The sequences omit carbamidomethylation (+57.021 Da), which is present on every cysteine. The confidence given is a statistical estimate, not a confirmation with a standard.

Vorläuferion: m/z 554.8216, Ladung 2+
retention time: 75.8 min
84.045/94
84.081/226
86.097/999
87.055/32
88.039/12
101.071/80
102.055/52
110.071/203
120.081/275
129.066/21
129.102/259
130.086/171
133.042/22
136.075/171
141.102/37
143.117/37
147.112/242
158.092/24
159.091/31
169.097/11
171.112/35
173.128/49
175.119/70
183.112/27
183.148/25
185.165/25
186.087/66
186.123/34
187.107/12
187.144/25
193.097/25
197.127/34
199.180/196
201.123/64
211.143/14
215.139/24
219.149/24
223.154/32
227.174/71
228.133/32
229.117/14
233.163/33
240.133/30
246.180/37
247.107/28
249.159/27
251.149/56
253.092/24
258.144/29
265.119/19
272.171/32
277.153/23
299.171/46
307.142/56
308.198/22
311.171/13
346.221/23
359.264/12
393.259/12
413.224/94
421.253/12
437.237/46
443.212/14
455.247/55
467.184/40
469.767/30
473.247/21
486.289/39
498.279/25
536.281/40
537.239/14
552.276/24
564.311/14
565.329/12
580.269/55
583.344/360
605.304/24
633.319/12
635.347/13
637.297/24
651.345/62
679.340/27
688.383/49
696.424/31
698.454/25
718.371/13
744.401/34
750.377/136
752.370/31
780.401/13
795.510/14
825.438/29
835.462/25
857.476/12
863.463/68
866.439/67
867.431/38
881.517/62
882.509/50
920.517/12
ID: LGLHDVDLVK [confident]
Molecular formula: C50H85N13O15; Calculated mass: 1107.6288 Da; Cleavages seen: 9 of 9; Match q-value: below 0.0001; Order not shown by the fragments: none
Peak annotations: 86.097 = Imm-L/I | 129.102 = y1-H2O+ | 147.112 = y1+ | 84.081 = Imm-K-NH3 | 110.071 = Imm-H | 130.086 = y1-NH3+ | 750.377 = b7+ | 413.224 = y7++ | 863.463 = b8+ | 688.383 = y6+ | 467.184 = int(HDVD) | 536.281 = b5+ | 143.117 = a2+ | 246.180 = y2+ | 171.112 = b2+ | 469.767 = y8++ | 825.438 = y7+ | 835.462 = a8+ | 498.279 = y9++ | 443.212 = int(DVDL) | 635.347 = b6+ | 393.259 = a4+ | 88.039 = Imm-D | 920.517 = y8-H2O+ | 359.264 = y3+ | 421.253 = b4+

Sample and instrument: The specimen is from Mytilus edulis. Sample details: material: digestive gland mitochondria; extract: phosphoprotein enrichment; treatment: normoxic control. Proteins were subjected to digestion with trypsin. Spectra from Q Exactive.